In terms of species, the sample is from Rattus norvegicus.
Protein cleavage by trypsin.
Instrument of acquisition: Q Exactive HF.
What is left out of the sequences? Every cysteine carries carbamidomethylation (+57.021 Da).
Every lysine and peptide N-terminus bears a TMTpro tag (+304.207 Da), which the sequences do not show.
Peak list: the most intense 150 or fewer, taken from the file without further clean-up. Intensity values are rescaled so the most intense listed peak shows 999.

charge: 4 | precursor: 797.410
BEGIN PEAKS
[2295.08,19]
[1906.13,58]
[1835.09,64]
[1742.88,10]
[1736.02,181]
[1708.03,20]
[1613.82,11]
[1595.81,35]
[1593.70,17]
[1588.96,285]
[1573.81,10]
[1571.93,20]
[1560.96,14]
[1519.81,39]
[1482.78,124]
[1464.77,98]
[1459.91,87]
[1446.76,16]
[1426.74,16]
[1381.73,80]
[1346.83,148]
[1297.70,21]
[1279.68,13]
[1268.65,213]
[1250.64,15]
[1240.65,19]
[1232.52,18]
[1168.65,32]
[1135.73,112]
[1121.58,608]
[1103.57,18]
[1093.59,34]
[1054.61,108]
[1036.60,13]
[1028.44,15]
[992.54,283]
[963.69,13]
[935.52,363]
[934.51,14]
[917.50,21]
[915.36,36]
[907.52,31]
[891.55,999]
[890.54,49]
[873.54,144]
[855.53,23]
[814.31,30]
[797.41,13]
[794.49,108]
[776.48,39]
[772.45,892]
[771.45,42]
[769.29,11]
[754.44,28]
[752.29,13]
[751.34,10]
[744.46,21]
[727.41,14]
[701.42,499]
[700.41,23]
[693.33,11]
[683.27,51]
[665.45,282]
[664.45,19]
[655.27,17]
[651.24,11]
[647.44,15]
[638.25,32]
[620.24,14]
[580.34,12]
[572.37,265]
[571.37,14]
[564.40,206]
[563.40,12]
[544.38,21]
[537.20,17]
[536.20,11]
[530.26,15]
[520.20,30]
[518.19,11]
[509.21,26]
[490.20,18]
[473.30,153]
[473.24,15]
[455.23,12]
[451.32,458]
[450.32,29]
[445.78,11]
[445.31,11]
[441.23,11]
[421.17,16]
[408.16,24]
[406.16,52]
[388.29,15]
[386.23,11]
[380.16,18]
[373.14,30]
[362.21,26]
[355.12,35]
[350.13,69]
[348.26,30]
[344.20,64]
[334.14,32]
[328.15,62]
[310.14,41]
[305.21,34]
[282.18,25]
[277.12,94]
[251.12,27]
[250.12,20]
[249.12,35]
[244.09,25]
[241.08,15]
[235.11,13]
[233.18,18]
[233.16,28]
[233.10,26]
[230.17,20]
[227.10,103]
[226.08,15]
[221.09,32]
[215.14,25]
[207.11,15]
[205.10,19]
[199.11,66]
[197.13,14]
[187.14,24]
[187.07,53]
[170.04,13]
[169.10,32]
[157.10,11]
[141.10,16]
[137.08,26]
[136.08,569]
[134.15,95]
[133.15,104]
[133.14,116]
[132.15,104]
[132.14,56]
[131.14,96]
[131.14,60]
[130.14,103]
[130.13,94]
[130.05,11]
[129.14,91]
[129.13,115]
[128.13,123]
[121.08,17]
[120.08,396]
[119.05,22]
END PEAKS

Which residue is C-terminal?
Lysine [K].

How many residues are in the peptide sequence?
Number of residues: 22.

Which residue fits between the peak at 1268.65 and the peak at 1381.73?
The match is leucine or isoleucine (L/I): gap 113.08, residue mass 113.08.

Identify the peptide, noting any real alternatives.
- PAVEAYGEFLTMFEENYPETLK - 99%

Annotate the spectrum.
120.08 → F immonium
121.08 → F immonium isotope
128.13 → tag reporter
129.13 → tag reporter
129.14 → tag reporter
130.13 → tag reporter
130.14 → tag reporter
131.14 → tag reporter
131.14 → tag reporter
132.14 → tag reporter
132.15 → tag reporter
133.14 → tag reporter
133.15 → tag reporter
134.15 → tag reporter
136.08 → Y immonium
137.08 → Y immonium isotope
187.07 → int(GE)
187.14 → int(LT-CO)
197.13 → int(LT-H2O)
199.11 → int(PE-CO)
205.10 → int(TM-CO)
207.11 → int(AY-CO)
215.14 → int(LT)
221.09 → int(YG)
226.08 → int(EN-H2O)
227.10 → int(PE)
233.10 → int(TM)
235.11 → int(AY)
244.09 → int(EN)
249.12 → int(EF-CO)
277.12 → int(EF)
305.21 → tag ion
310.14 → int(PET-H2O)
328.15 → int(PET)
334.14 → int(GEF)
344.20 → int(FLT-H2O)
350.13 → int(YGE)
355.12 → int(EEN-H2O)
362.21 → int(FLT)
373.14 → int(EEN)
380.16 → int(TMF)
406.16 → int(FEE)
408.16 → int(MFE)
421.17 → int(EAYG)
441.23 → int(PETL)
445.31 → a2
451.32 → y1
473.30 → b2
509.21 → int(TMFE)
520.20 → int(FEEN)
536.20 → int(EENY)
537.20 → int(MFEE)
544.38 → a3
564.40 → y2
572.37 → b3
647.44 → y3-H2O
665.45 → y3
701.42 → b4
744.46 → a5
754.44 → b5-H2O
772.45 → b5
776.48 → y4-H2O
794.49 → y4
797.41 → parent^4+
873.54 → y5-H2O
891.55 → y5
907.52 → a6
917.50 → b6-H2O
935.52 → b6
992.54 → b7
1036.60 → y6-H2O
1054.61 → y6
1093.59 → a8
1103.57 → b8-H2O
1121.58 → b8
1168.65 → y7
1240.65 → a9
1250.64 → b9-H2O
1268.65 → b9
1279.68 → y8-H2O
1297.70 → y8
1381.73 → b10
1426.74 → y9
1464.77 → b11-H2O
1482.78 → b11
1573.81 → y10
1595.81 → b12-H2O
1613.82 → b12
1742.88 → b13-H2O